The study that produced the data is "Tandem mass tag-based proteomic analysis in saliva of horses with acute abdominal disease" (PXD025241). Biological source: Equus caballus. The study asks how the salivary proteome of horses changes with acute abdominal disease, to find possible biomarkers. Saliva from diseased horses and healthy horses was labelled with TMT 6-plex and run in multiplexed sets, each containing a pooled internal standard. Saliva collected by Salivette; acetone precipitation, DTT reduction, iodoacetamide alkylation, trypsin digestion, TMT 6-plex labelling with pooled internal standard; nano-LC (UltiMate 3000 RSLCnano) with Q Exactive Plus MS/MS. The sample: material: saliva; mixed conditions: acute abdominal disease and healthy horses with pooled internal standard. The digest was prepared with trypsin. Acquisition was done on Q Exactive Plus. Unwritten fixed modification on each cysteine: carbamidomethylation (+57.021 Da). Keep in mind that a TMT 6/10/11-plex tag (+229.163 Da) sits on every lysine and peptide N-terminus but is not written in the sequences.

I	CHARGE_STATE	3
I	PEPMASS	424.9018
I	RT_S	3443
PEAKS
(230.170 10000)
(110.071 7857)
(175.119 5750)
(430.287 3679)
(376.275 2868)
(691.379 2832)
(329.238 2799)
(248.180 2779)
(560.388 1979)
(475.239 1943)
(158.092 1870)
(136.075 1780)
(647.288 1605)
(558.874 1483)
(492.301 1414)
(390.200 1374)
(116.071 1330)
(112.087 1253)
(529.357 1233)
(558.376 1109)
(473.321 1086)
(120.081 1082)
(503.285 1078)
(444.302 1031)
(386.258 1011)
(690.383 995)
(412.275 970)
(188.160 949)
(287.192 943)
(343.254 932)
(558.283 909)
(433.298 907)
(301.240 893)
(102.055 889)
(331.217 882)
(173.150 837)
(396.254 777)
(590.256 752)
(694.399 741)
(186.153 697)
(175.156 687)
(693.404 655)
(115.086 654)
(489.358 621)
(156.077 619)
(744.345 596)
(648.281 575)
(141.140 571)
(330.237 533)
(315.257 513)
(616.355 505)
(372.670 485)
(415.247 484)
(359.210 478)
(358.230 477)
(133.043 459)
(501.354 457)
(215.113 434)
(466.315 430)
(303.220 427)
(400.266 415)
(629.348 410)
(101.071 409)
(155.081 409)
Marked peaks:
175.119  y1 +R
475.239  y3 +YH
590.256  y4 +N(deam)
647.288  y5 +G
744.345  y6 +P
372.670  y6^2
329.238  b1 +V
430.287  b2 +T
529.357  b3 +V
158.092  y1-NH3
412.275  b2-H2O
301.240  a1
501.354  a3
110.071  Imm-H
112.087  Imm-R-NH3
136.075  Imm-Y
230.170  tag ion
What it could be:
1) VTVPGN(deam)YHR | 0.98
Modified residues: deamidation on N6 | Elemental formula: C54[13C]4H90N15[15N]O16 | Calculated mass: 1271.6825 Da | Bond coverage: 7 of 8 | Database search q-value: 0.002 | From protein: Fc gamma binding protein (FCGBP, A0A3Q2I7S8) | Neutral mass: 1271.684 Da | Stretches of unproven order: Y7-H8